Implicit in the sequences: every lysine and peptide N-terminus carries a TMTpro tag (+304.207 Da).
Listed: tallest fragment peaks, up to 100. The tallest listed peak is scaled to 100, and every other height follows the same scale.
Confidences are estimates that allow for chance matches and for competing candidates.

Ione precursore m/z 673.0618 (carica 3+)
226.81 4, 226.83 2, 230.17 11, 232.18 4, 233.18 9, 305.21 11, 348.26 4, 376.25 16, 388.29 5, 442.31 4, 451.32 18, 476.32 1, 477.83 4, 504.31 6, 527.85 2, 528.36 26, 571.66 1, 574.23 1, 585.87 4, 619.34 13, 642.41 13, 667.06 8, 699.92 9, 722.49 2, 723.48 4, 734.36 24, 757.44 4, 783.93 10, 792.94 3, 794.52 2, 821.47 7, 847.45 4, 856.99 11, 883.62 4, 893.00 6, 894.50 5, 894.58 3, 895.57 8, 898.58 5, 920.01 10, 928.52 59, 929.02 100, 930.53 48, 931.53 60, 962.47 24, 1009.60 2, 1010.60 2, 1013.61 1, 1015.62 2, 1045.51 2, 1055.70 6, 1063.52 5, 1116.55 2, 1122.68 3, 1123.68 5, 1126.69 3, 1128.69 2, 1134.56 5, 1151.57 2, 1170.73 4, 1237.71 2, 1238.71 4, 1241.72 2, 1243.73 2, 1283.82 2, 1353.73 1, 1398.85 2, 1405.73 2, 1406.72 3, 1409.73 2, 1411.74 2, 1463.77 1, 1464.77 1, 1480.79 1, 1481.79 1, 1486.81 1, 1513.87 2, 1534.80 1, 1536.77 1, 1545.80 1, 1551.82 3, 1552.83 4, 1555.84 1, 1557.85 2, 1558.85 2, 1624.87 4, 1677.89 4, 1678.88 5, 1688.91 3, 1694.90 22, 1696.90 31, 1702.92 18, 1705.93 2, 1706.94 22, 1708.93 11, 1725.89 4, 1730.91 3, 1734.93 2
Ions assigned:
451.32,y1
883.62,y2
442.31,y2++
477.83,y3++
1055.70,y4
528.36,y4++
1170.73,y5
585.87,y5++
1283.82,y6
642.41,y6++
1398.85,y7
699.92,y7++
1513.87,y8
757.44,y8++
821.47,y9++
376.25,b1
504.31,b2
619.34,b3
734.36,b4
847.45,b5
962.47,b6
1063.52,b7
1134.56,b8
783.93,b9++
1045.51,b7-H2O
1116.55,b8-H2O
348.26,a1
476.32,a2
667.06,prec-H2O+++
305.21,tag ion
Likeliest peptide: AQDDLDTAKK [0.99]
Modified residues: only the fixed ones; Theoretical neutral mass: 2016.1673 Da; Explained intensity: 30%; Backbone bonds with an ion: 9 of 9; Observed mass: 2016.164 Da; Order not shown by the fragments: none

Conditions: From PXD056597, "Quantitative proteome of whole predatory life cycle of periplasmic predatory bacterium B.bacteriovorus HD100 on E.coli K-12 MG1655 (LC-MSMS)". The sample material stems from Bdellovibrio bacteriovorus HD100. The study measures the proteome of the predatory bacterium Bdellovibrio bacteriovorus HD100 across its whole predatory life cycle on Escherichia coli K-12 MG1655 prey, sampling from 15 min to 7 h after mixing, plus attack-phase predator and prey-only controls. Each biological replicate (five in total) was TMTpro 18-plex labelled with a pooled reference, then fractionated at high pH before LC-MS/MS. Protease used: trypsin. What were the spectra measured on? Orbitrap Fusion Lumos.